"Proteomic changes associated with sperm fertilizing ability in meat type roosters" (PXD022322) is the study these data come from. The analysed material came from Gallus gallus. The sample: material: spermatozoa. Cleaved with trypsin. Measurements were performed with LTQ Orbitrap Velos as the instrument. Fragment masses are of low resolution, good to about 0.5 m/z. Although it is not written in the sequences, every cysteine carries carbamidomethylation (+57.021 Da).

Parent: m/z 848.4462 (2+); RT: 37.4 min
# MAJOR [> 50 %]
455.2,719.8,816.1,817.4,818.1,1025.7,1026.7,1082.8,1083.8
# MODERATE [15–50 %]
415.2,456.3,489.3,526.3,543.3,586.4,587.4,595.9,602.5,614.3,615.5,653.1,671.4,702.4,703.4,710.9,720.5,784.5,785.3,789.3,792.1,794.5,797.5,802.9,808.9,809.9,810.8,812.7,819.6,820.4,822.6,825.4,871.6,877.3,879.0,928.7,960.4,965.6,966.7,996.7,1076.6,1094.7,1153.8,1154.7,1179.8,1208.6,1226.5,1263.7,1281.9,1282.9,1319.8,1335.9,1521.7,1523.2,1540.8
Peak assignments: y4 (489.3), y5 +I (602.5), y8 +PAT (871.6), y9 +G (928.7), y10 +P (1025.7), y11 +G (1082.8), y12 +A (1153.8), y14 +GA (1281.9), y15(2+) +R (719.8), b3 +(+42.01)-SER (415.2), b5 +GA (543.3), b6 +A (614.3), b7 +G (671.4), b9 +PG (825.4), b12 +PAT (1094.7), b14 +IQ (1335.9), b4-NH3 (455.2), b5-NH3 (526.3), b12-H2O (1076.6), a6 (586.4), a9 (797.5), a11 (965.6), b4-NH3+i (456.3), y10+i (1026.7), y11+i (1083.8), y12+i (1154.7), y14+i (1282.9)
Peptide matches:
- (+42.01)-SERGAAGPGPATIQVSR (0.99)
Modified residues: acetylation on the N-terminus | Error: +4.6 ppm | Precursor neutral mass: 1694.878 Da | Order not fixed by the main ion series: S1-E2, G4-A5, P10-T12, V15-R17